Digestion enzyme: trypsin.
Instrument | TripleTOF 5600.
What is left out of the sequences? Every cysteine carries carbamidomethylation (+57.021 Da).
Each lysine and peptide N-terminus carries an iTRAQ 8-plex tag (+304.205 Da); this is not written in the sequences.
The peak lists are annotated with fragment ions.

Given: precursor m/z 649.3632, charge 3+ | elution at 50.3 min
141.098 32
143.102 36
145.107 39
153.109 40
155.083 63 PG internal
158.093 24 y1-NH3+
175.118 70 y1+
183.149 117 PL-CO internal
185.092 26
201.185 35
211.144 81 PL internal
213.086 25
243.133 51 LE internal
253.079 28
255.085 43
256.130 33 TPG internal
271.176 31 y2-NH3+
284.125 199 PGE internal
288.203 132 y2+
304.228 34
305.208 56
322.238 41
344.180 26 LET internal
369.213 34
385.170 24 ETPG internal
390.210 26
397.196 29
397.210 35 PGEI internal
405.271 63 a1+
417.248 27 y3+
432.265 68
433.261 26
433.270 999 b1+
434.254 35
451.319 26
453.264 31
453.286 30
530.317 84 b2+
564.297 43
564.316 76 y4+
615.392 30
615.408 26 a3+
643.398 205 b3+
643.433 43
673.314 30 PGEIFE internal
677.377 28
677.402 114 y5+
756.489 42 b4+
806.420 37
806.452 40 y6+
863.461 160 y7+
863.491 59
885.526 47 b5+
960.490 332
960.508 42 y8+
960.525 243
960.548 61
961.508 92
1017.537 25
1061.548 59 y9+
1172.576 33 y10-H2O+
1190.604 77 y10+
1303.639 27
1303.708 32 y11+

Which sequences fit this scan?
QPLLETPGEIFELR
Est. probability: 0.99